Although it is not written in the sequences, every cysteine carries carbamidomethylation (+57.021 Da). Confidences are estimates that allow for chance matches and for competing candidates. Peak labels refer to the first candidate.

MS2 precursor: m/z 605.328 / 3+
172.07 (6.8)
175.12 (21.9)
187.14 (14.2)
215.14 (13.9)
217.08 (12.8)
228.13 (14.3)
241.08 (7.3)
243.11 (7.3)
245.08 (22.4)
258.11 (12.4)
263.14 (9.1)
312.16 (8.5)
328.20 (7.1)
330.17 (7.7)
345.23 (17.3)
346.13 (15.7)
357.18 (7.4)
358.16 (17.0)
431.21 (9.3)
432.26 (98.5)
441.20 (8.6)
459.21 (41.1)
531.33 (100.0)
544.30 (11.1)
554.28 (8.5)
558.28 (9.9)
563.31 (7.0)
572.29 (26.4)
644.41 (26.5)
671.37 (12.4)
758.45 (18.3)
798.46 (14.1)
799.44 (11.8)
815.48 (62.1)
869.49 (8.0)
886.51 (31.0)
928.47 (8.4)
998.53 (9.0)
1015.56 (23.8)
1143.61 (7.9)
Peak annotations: int GN = 172.07; y1 = 175.12; a2 = 187.14; b2 = 215.14; int TD = 217.08; int VQ = 228.13; int AGN = 243.11; int DE = 245.08; int QE = 258.11; b3-H2O = 312.16; y3-NH3 = 328.20; b3 = 330.17; y3 = 345.23; int TDE = 346.13; int VQE = 357.18; int DEI = 358.16; a4 = 431.21; y4 = 432.26; b4-H2O = 441.20; b4 = 459.21; y5 = 531.33; a5 = 544.30; b5-H2O = 554.28; y11-H2O 2+ = 563.31; b5 = 572.29; y6 = 644.41; b6 = 671.37; y7 = 758.45; y8-NH3 = 798.46; y8 = 815.48; y9-NH3 = 869.49; y9 = 886.51; b8 = 928.47; y10-NH3 = 998.53; y10 = 1015.56; y11 = 1143.61
Assignment: LTDEIVQEAGNLVSGIR, secure, 99%
Formula: C77H132N22O28
Monoisotopic mass: 1812.9581 Da
Cleavages seen: 14 of 16
Protein match: Mitochondrial inner membrane magnesium transporter MRS2 (MRS2, Q4I298)
Organism: Gibberella zeae

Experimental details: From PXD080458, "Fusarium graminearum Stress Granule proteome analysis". The sample comes from Fusarium graminearum. The sample: extract: stress granule-enriched fraction. The peptides come from proteins digested with trypsin. Instrument of acquisition: Q Exactive.